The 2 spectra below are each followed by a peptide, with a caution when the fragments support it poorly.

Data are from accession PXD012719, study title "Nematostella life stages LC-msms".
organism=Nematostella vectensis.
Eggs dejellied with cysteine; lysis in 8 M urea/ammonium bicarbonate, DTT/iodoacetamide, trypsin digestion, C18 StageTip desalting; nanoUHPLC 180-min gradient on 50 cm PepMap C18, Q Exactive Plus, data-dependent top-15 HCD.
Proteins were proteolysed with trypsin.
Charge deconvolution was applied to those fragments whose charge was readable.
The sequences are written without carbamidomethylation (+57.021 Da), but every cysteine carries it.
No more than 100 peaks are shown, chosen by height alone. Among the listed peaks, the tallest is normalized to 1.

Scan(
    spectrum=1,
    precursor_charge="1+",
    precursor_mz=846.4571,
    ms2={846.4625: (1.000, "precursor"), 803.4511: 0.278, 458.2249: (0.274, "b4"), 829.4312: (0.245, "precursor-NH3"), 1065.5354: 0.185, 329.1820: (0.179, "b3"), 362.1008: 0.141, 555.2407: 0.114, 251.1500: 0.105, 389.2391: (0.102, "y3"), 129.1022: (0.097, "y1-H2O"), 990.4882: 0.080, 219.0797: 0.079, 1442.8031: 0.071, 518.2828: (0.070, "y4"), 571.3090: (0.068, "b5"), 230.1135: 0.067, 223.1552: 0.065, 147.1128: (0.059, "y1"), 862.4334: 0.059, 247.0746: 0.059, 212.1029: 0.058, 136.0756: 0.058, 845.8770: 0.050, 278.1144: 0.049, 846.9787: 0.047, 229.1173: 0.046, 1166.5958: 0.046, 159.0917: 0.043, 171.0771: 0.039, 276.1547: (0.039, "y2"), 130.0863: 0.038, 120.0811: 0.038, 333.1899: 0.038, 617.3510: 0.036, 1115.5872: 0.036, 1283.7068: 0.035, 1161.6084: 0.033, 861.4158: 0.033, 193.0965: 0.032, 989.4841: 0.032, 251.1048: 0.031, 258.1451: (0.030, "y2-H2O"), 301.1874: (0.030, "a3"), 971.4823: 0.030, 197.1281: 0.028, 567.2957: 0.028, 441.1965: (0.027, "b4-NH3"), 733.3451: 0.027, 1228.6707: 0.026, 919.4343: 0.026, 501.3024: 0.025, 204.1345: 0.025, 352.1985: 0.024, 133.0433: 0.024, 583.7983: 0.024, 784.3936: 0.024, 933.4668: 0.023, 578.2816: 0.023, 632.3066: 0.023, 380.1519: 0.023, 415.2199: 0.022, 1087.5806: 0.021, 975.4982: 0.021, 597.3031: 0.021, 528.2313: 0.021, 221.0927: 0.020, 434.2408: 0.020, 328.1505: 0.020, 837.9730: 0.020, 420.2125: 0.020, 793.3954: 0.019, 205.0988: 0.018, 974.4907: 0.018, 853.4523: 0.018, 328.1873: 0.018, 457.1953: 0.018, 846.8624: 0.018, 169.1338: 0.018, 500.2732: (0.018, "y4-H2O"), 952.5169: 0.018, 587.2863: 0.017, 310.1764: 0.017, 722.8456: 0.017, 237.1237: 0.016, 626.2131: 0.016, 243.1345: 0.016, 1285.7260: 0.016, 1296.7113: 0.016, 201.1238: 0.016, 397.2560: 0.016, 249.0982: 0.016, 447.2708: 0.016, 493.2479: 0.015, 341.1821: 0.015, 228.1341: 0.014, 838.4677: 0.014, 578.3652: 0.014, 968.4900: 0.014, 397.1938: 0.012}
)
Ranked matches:
1. AKEEIEK (0.80)

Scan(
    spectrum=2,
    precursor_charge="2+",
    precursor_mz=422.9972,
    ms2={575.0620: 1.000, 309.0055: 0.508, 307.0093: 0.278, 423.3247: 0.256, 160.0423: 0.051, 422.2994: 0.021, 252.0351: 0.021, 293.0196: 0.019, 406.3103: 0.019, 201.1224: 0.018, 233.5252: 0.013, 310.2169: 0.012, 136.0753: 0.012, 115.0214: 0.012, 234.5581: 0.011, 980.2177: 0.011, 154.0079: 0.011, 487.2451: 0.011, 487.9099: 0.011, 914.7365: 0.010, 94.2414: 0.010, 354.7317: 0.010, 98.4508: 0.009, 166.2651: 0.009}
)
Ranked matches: not identified